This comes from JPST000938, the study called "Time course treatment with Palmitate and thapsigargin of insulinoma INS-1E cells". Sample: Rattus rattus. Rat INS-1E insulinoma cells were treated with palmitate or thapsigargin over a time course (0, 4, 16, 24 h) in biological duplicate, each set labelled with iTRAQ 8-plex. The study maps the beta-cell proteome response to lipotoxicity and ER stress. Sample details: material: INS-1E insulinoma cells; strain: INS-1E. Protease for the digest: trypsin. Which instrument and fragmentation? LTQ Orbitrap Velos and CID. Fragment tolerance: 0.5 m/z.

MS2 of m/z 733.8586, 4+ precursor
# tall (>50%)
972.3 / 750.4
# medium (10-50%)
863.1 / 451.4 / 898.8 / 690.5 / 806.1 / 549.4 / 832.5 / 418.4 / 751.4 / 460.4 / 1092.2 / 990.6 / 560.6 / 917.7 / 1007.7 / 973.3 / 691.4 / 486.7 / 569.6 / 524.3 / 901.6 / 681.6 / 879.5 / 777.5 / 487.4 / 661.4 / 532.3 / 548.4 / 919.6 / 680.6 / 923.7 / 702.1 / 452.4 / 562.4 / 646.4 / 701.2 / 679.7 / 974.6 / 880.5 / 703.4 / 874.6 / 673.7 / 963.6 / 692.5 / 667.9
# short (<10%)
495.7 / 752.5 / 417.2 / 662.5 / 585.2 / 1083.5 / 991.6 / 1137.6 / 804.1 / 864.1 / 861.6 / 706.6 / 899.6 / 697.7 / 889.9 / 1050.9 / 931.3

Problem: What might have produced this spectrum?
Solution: [+304.2054]-LNEGNSAM[+15.9949]ANGIEK[+304.2054]EPETQEM[+15.9949], 0.99

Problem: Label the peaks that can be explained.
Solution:
418.4 → b1
524.3 → y4
532.3 → b2
661.4 → b3
690.5 → b11^2+
750.4 → y6
751.4 → y6 isotope
777.5 → y10^2+
806.1 → y11^2+
832.5 → b5
863.1 → y12^2+
879.5 → y7
880.5 → y7 isotope
898.8 → y13^2+
901.6 → b6-H2O
919.6 → b6
972.3 → y14^2+
990.6 → b7
991.6 → b7 isotope
1007.7 → y15^2+
1092.2 → b15^2+
1137.6 → b8